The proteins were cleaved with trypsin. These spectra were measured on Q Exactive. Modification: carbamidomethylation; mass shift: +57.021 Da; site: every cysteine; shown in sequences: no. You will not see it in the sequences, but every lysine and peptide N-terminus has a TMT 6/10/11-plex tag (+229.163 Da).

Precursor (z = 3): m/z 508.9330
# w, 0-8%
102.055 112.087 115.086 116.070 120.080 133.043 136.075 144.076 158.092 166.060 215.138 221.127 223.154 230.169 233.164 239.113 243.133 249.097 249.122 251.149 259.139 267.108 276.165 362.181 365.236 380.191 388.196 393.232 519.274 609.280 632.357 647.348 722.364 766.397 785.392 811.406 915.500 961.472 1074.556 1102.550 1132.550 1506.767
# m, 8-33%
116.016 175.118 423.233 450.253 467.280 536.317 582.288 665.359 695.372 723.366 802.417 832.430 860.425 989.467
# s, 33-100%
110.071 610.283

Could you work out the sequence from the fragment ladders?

A neutral mass of 1523.777 Da follows from the precursor at m/z 508.9330 with charge 3+.

y series, C-terminal end first, starting from the mass of water plus a proton (19.018):
y1 175.118: +156.100 = R
y2 276.165: +101.047 = T
y3 423.233: +147.068 = F
y4 536.317: +113.084 = L/I
y5 665.359: +129.042 = E
y6 802.417: +137.058 = H
y7 915.500: +113.083 = L/I
y9 1132.550: +217.050 = a gap that could be C(+57.02) + G
Subtracting the last y ion from MH+: 392.23 = Y with the terminal +229.16

Here is the b series, read from the N-terminus and starting from a proton (1.007):
b1 393.232: +392.225 = Y with the terminal +229.16
b2 450.253: +57.021 = G
b3 610.283: +160.030 = C(+57.02)
b4 723.366: +113.083 = L/I
b5 860.425: +137.059 = H
b6 989.467: +129.042 = E
b7 1102.550: +113.083 = L/I
Subtract the last b ion from the whole peptide (MH+, less water): 404.22 = a stretch of undetermined residues

The assignment is YGCLHEIFTR, and calculation gives its mass as 1523.776 Da. Caveat: nothing in these steps tells L from I.

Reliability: 99%
Fragment matches: 102.055 -> immonium E, 110.071 -> immonium H, 112.087 -> immonium R-NH3, 120.080 -> immonium F, 133.043 -> immonium C(cam), 136.075 -> immonium Y, 158.092 -> y1-NH3, 175.118 -> y1, 215.138 -> int. EI-CO, 221.127 -> int. FT-CO, 223.154 -> int. LH-CO, 230.169 -> intact tag, 239.113 -> int. HE-CO, 243.133 -> int. EI, 249.097 -> int. HE-H2O, 249.122 -> int. FT, 251.149 -> int. LH, 259.139 -> y2-NH3, 267.108 -> int. HE, 276.165 -> y2, 362.181 -> int. LHE-H2O, 365.236 -> a1, 380.191 -> int. LHE, 393.232 -> b1, 423.233 -> y3, 450.253 -> b2, 536.317 -> y4, 582.288 -> a3, 610.283 -> b3, 647.348 -> y5-H2O, 665.359 -> y5, 695.372 -> a4, 723.366 -> b4, 785.392 -> y6-NH3, 802.417 -> y6, 832.430 -> a5, 860.425 -> b5, 915.500 -> y7, 961.472 -> a6, 989.467 -> b6, 1074.556 -> a7, 1102.550 -> b7, 1132.550 -> y9